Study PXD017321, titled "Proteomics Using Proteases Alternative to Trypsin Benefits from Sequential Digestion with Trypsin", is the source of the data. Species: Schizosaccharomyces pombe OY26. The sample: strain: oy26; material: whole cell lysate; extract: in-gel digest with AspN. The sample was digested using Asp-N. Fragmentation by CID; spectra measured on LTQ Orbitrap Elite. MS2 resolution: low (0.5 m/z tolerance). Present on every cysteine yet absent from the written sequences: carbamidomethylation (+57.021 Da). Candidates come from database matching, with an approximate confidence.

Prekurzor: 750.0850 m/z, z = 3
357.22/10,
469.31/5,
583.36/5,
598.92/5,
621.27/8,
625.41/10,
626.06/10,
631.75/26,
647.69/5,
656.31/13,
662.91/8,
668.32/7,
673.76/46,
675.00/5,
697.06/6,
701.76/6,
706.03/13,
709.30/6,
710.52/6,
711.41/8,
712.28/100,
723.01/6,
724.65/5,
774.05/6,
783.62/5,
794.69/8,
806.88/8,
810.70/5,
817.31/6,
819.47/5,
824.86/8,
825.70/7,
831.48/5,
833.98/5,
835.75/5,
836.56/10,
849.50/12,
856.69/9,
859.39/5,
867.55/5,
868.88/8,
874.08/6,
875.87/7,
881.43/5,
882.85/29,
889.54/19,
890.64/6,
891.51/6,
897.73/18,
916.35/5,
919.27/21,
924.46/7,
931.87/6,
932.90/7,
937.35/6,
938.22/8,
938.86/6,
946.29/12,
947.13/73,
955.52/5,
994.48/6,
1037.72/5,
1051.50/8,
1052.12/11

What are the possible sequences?
1) DDREIVVQKARPVQEQPIK, high, 99%

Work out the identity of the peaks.
- y(3), 357.22
- y(14) 2+, 810.70
- y(17) 3+, 673.76
- b(8), 955.52
- b(11) 2+, 656.31
- b(15) 2+, 882.85
- b(18) 2+, 1051.50
- y(12) 2+ or b(6)-NH3, 711.41

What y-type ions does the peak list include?
y3, y14 and y17.